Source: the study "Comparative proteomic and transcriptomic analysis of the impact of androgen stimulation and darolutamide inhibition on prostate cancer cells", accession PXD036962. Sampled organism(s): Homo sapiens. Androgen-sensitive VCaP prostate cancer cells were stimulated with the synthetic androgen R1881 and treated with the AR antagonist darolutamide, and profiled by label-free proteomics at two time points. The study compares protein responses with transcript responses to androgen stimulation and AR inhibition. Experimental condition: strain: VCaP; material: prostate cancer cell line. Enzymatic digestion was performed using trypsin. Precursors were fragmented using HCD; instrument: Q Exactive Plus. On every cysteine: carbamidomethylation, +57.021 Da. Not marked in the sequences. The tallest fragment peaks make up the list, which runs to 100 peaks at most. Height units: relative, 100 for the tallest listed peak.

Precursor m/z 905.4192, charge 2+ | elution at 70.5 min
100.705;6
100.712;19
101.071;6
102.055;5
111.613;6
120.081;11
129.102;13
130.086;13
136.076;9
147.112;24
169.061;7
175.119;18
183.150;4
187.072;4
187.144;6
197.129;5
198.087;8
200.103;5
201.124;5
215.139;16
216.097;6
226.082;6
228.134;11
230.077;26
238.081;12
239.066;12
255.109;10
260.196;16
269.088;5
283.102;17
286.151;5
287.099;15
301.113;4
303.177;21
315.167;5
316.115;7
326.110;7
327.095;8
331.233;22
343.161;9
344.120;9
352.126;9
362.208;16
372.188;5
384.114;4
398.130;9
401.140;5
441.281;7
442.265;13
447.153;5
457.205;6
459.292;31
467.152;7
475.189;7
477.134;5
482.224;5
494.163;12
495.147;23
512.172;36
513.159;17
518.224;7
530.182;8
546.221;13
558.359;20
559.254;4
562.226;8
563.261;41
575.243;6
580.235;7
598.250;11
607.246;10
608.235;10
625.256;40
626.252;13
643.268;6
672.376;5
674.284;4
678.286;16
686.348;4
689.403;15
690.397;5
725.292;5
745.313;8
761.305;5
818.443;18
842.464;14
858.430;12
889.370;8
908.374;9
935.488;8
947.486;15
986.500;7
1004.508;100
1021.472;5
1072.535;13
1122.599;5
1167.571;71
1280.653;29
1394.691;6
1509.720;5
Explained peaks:
147.112	y1 +K
260.196	y2 +L
331.233	y3 +A
459.292	y4 +Q
558.359	y5 +V
689.403	y6 +M
818.443	y7 +E
947.486	y8 +E
1004.508	y9 +G
1167.571	y10 +Y
1280.653	y11 +L
1394.691	y12 +N
1509.720	y13 +N[Deamidated]
187.072	b2 +EG
301.113	b4 +GG
530.182	b6 +N[Deamidated]N
643.268	b7 +L
129.102	y1-H2O
130.086	y1-NH3
441.281	y4-H2O
442.265	y4-NH3
672.376	y6-NH3
986.500	y9-H2O
169.061	b2-H2O
226.082	b3-H2O
283.102	b4-H2O
398.130	b5-H2O
512.172	b6-H2O
513.159	b6-NH3
625.256	b7-H2O
102.055	a1
216.097	a3
200.103	QA internal
228.134	NL internal
230.077	N[Deamidated]N internal
287.099	GN[Deamidated]N internal
316.115	GEE internal
343.161	N[Deamidated]NL internal
344.120	GGN[Deamidated]N internal
447.153	GEEM internal
101.071	imm. Q
136.076	imm. Y
Assignment: EGGGN[Deamidated]NLYGEEMVQALK (confidence 0.95)
Molecular formula: C76H120N20O29S; Calculated monoisotopic mass: 1808.8251 Da; Share of listed intensity explained: 56%; Bond coverage: 14 of 16; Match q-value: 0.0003; Stretches of unproven order: E1-G2